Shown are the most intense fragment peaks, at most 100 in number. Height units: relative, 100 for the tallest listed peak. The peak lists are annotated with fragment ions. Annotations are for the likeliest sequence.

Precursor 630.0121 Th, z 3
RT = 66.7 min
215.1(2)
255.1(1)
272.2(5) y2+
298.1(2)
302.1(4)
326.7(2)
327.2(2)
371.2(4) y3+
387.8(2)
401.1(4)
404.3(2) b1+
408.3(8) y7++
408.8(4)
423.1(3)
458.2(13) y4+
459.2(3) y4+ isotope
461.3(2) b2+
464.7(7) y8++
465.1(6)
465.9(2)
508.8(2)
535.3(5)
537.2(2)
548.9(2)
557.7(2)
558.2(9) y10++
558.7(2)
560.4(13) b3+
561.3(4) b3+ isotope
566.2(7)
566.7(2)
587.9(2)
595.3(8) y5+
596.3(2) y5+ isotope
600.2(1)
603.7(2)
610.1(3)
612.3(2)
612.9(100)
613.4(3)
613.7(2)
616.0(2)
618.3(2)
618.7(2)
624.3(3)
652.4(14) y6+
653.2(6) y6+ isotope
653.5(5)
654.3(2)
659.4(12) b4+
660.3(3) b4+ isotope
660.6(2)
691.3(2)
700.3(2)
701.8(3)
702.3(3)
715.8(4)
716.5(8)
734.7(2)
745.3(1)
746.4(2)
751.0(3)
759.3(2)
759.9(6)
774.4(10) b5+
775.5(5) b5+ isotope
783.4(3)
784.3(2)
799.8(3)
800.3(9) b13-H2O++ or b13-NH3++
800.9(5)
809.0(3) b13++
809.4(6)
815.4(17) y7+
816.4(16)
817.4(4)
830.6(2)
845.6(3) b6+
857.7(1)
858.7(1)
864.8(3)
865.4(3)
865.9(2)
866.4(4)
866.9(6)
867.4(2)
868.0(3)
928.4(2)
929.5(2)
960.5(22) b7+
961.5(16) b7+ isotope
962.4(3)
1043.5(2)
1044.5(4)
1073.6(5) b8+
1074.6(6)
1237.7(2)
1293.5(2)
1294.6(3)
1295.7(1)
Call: (tmtpro)-VGVVDADIYGHSVPR [almost certain]
Intensity explained: 39%
Backbone bonds with an ion: 13 of 14

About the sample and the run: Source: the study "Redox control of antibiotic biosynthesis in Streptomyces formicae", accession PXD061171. The sample comes from Streptomyces formicae. Sample details: material: whole-cell biomass; medium: SFM agar; time: 5 days growth. Protein cleavage by trypsin. Recorded with CID fragmentation (instrument: Orbitrap Eclipse). Expect fragment mass errors of up to 0.5 m/z.